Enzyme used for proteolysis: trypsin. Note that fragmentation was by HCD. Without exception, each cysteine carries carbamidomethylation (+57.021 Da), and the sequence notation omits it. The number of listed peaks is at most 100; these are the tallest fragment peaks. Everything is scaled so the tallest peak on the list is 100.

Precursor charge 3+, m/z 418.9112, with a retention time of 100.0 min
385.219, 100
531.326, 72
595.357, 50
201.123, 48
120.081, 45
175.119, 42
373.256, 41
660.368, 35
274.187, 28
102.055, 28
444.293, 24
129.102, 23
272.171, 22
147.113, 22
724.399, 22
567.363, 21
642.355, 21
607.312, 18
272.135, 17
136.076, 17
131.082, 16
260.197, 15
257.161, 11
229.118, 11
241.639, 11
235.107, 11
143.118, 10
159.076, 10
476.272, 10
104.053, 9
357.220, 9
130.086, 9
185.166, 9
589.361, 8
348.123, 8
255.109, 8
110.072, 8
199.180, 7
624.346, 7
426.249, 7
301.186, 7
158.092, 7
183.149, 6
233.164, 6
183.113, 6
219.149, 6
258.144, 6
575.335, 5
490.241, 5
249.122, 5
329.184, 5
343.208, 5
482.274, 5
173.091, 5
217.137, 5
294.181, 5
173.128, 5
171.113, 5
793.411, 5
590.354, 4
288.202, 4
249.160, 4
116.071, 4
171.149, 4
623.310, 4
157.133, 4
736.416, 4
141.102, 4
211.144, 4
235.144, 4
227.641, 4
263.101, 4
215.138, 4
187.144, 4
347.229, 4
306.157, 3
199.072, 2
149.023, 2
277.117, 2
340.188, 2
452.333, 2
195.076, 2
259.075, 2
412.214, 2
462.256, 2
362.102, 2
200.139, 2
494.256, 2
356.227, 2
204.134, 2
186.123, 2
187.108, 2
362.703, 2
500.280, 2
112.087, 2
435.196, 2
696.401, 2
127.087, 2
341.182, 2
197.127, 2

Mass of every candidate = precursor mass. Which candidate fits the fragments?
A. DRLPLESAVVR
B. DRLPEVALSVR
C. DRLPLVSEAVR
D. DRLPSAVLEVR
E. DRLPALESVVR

Option A: DRLPLESAVVR.

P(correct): 99%
Explained peaks: y1 at 175.119 | y2 at 274.187 | y3 at 373.256 | y4 at 444.293 | y5 at 531.326 | y6 at 660.368 | b2 at 272.135 | b3 at 385.219 | b4 at 482.274 | b4^2 at 241.639 | b5 at 595.357 | b6 at 724.399 | b6^2 at 362.703 | y1-NH3 at 158.092 | y2-NH3 at 257.161 | y3-NH3 at 356.227 | y6-H2O at 642.355 | b2-NH3 at 255.109 | a5 at 567.363 | a6 at 696.401 | int SA-CO at 131.082 | int AV-CO at 143.118 | int SA at 159.076 | int AV at 171.113 | int LP-CO at 183.149 | int LP at 211.144 | int SAV at 258.144 | int PLE at 340.188 | immonium E at 102.055 | immonium R-NH3 at 112.087